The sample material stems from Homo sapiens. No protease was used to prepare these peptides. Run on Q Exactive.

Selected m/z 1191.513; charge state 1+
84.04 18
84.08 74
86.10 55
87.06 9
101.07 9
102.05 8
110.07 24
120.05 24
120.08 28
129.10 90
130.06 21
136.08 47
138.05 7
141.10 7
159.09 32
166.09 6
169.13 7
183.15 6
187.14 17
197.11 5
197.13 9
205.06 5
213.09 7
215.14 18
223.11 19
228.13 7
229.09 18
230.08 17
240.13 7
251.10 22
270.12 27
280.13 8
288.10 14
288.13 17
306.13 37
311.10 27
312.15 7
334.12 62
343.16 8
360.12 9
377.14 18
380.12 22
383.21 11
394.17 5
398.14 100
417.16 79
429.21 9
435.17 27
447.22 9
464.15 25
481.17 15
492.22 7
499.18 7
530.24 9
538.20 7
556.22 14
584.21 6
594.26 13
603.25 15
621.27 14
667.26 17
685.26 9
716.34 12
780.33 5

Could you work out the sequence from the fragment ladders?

For the precursor at m/z 1191.513 in charge state 1+, the neutral mass is 1190.506 Da.

The y-ion series, read from the C-terminus, with a start of 19.018 (water plus a proton):
y1 166.09: +147.07 = F
y2 280.13: +114.04 = N
y3 394.17: +114.04 = N
From the final y ion to the full peptide (MH+): 797.34 = a gap that this step does not resolve

b series | from N-terminus | start H+ (1.007):
b2 251.10: +250.09 = tentatively C + F, or S + Y, order unknown
b3 398.14: +147.04 = M(+15.99)
b4 584.21: +186.07 = W
b5 685.26: +101.05 = T

Joining the ladders at b 685.26 and y 394.17: 113.09 = L/I

Partial sequence: [250.09 Da]M[Oxidation]WTLNNF. I and L are not distinguished.

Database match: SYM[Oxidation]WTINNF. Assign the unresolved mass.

250.09 Da is SY, whose residues add up to 250.095.
The peptide's calculated mass is 1190.507 Da.

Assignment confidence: very strong
Peak assignments:
398.14 b3
417.16 internal-M[Oxidation]WT-H2O
86.10 imm(L/I)
136.08 imm(Y)
159.09 imm(W)
120.08 imm(F)
435.17 internal-M[Oxidation]WT
251.10 b2
223.11 a2
667.26 b5-H2O
621.27 b5-CH4SO
556.22 a4
685.26 b5
87.06 imm(N)
280.13 y2
166.09 y1
584.21 b4
780.33 b6-H2O
394.17 y3